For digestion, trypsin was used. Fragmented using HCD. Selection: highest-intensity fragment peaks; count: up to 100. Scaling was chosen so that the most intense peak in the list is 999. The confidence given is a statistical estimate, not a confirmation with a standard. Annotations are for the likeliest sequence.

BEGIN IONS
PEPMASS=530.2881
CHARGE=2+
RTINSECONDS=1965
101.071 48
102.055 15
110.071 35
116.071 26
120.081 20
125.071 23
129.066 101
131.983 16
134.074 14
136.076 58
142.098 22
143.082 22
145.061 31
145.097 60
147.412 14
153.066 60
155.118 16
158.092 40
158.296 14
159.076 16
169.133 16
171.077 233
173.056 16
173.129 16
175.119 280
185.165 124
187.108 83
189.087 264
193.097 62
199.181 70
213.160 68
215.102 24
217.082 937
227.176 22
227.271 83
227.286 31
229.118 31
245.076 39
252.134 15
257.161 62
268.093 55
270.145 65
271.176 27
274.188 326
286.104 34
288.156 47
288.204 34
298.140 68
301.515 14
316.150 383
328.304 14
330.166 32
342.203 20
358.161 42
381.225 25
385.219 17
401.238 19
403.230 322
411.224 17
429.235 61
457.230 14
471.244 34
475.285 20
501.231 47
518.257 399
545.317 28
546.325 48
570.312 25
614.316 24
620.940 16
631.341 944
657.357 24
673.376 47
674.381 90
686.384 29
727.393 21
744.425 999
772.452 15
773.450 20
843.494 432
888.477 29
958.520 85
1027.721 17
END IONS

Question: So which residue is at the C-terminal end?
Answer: Residue: arginine (R).

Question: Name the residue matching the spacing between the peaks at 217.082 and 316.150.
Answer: Gap 99.068: valine (V), residue mass 99.068.

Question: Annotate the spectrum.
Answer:
175.119 y1
274.188 y2
403.230 y3
518.257 y4
631.341 y5
744.425 y6
843.494 y7
958.520 y8
217.082 b2
316.150 b3
429.235 b4
158.092 y1-NH3
257.161 y2-NH3
385.219 y3-H2O
501.231 y4-NH3
614.316 y5-NH3
727.393 y6-NH3
298.140 b3-H2O
411.224 b4-H2O
189.087 a2
288.156 a3
401.238 a4
185.165 int VL-CO
187.108 int DV-CO
199.181 int LI-CO
213.160 int VL
215.102 int DV
227.176 int LI
229.118 int ID
245.076 int DE
342.203 int LID
358.161 int IDE
457.230 int IDEV
471.244 int LIDE
102.055 immonium E

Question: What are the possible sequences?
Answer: TDVLIDEVR (99%)

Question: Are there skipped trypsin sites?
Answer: None were missed.